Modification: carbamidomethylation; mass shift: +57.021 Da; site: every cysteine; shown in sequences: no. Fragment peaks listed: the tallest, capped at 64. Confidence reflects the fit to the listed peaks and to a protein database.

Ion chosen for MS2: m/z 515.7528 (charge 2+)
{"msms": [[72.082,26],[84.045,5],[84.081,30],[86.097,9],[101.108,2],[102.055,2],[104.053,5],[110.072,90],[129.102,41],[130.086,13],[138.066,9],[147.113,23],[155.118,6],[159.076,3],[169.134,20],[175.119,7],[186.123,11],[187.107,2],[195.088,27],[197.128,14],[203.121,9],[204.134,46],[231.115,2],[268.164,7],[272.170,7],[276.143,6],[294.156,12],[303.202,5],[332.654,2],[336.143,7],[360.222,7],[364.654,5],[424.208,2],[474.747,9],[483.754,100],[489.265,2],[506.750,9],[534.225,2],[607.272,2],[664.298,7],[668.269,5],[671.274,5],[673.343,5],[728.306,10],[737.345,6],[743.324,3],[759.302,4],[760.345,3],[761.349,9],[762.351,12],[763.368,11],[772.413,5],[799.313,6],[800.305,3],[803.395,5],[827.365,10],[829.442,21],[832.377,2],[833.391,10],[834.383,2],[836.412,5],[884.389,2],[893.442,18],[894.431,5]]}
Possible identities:
1. HGVTM[+15.9949]EGVGK, 0.99
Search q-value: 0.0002
Neutral mass: 1029.491 Da
Order not shown by the fragments: T4-M5
Assignments:
immonium V	72.082
immonium E-H2O	84.045
immonium K-NH3	84.081
immonium K	101.108
immonium E	102.055
immonium M	104.053
immonium H	110.072
y1-H2O	129.102
y1-NH3	130.086
y1	147.113
y2-H2O	186.123
y2-NH3	187.107
b2	195.088
y2	204.134
b3-H2O	276.143
b3	294.156
y3	303.202
b6²⁺	336.143
y4	360.222
b7²⁺	364.654
parent-CH4SO²⁺	483.754
y5	489.265
parent-H2O²⁺	506.750
b7-CH4SO	664.298
b6	671.274
b7	728.306
y7	737.345
b8-CH4SO	763.368
y8-CH4SO	772.413
b8	827.365
y9-CH4SO	829.442
y8	836.412
b9	884.389
y9	893.442

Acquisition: The sample analysed here came from Methylocystis hydrogenophila. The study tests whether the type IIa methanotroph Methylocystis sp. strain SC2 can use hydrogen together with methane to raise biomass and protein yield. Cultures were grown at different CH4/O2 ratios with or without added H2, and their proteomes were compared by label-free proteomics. Sample conditions: strain: SC2; material: cells. Proteins were digested with trypsin. The mass spectrometer used for acquisition was Q Exactive.